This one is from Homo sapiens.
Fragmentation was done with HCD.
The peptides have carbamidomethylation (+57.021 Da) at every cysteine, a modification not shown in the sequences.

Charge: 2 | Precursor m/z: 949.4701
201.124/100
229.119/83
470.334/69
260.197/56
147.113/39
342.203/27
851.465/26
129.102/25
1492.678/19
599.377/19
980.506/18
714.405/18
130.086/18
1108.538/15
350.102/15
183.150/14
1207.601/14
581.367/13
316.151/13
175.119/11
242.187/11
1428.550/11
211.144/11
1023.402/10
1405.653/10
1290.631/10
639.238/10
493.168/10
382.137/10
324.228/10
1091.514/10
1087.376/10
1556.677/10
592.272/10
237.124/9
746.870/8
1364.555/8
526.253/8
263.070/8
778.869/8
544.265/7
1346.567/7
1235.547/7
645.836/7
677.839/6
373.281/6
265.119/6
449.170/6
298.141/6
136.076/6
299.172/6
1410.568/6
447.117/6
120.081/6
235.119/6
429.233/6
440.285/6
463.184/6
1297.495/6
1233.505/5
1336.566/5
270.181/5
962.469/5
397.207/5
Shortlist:
- DLLSDM[Oxidation]VQEHDEPILK, confident
PTMs: oxidation on M6
Molecular formula: C81H132N20O30S
Calculated monoisotopic mass: 1896.9139 Da
Bonds covered: 12 of 15
Protein match: Nucleosome assembly protein 1-like 1 (NAP1L1, P55209)
Protein positions: 179-194
Observed mass: 1896.926 Da
Fragment annotation: y1-H2O 129.10; y1-NH3 130.09; y1 147.11; int PI-CO 183.15; a2 201.12; int PI 211.14; b2 229.12; y2-H2O 242.19; y2 260.20; int DM[Oxidation] 263.07; int LSD-H2O 298.14; int LSD 316.15; int PIL 324.23; b3 342.20; int SDM[Oxidation] 350.10; y3 373.28; int EHD 382.14; b4 429.23; int SDM[Oxidation]V 449.17; int LSDM[Oxidation] 463.18; y4 470.33; b5-H2O 526.25; b5 544.27; y5-H2O 581.37; y5 599.38; y11-CH4SO^2 645.84; y11^2 677.84; y6 714.41; y13-CH4SO^2 746.87; y13^2 778.87; y7 851.47; y8 980.51